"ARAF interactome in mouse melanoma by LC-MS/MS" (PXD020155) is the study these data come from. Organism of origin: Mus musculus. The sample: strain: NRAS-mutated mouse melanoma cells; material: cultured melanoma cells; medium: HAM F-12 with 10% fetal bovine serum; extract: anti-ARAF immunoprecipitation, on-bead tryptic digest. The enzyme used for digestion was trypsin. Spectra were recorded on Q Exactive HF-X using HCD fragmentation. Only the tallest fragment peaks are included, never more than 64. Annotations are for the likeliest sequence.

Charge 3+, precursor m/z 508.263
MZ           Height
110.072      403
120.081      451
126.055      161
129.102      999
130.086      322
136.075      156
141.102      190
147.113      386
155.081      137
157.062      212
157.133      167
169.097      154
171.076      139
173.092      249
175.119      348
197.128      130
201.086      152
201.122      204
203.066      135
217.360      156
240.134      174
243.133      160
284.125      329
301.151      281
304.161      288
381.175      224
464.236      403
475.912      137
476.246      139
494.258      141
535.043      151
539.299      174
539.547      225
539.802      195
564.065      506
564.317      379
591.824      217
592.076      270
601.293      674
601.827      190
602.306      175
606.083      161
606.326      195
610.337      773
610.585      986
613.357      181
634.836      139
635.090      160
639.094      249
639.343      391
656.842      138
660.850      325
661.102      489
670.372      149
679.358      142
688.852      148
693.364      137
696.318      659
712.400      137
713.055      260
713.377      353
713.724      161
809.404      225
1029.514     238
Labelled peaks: 110.072 -> Imm-H; 129.102 -> y1-18; 130.086 -> y1-17; 147.113 -> y1; 284.125 -> int PAD; 301.151 -> y5(2+); 381.175 -> b4; 464.236 -> y4; 475.912 -> y13(3+); 476.246 -> b5-18; 494.258 -> b5; 601.293 -> y5; 696.318 -> b7; 713.377 -> y13(2+); 809.404 -> b8; 1029.514 -> y9
Rank 1: PPADISDIIHSTEK (99%)
Molecular formula: C66H107N17O24 | Cleavages seen: 8 of 13 | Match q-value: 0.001 | Protein: E3 ubiquitin-protein ligase MYCBP2 (Mycbp2, Q7TPH6) | Residues: 4155-4168 | Termini: one end was not made by the enzyme | Residues the ladder does not order: P2-D4, S6-D7, S11-E13